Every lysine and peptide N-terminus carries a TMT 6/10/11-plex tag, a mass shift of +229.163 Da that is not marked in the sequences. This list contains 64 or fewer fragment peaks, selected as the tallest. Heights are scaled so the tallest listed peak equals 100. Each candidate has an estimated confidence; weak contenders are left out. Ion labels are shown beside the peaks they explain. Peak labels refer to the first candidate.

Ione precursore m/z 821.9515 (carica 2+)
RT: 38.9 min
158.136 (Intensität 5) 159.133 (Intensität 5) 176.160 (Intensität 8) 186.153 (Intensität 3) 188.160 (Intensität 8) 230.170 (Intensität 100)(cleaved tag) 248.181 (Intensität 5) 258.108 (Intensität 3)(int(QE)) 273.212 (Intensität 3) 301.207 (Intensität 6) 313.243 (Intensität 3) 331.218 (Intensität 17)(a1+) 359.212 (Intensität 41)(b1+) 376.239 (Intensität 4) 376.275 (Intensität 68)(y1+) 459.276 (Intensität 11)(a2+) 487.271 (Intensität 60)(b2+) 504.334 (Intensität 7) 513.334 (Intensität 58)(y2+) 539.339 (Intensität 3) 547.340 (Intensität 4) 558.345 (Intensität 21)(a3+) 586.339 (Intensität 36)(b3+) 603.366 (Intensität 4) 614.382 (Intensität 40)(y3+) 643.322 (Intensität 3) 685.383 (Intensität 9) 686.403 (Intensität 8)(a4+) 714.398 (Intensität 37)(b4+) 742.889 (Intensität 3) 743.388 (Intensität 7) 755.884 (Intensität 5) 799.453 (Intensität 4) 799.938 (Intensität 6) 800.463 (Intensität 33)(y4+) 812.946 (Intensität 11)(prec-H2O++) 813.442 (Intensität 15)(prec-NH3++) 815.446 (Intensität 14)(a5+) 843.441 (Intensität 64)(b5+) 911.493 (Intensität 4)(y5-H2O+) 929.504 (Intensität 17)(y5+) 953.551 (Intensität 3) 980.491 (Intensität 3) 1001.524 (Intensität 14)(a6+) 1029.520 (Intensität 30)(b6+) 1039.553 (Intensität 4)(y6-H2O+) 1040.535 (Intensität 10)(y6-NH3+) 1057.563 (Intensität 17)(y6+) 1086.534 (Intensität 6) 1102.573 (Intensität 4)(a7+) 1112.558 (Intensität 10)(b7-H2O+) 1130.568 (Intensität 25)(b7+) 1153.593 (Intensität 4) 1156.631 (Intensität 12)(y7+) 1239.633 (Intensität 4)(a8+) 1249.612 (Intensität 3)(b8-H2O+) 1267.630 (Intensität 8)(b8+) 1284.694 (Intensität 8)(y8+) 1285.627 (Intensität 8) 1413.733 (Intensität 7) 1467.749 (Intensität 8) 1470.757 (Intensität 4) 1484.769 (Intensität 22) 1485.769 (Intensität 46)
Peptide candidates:
- EQVQEWTHK 99%
Mass error: +0.2 ppm | Backbone bonds with an ion: 8 of 8 | From protein: GH14561p (Vps24, Q9VN02) | Location: 14-22 | Neutral mass: 1641.888 Da | Residues the ladder does not order: none

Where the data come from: In terms of species, the sample is from Drosophila melanogaster. Recorded for this sample: run type: fraction series; strain: w1118; material: thorax (skeletal muscle), male; mixed conditions: age 1 week and 8 weeks; fraction: 12. Proteins were digested with trypsin. Mass spectrometer: Orbitrap Fusion. Fragmentation method: HCD.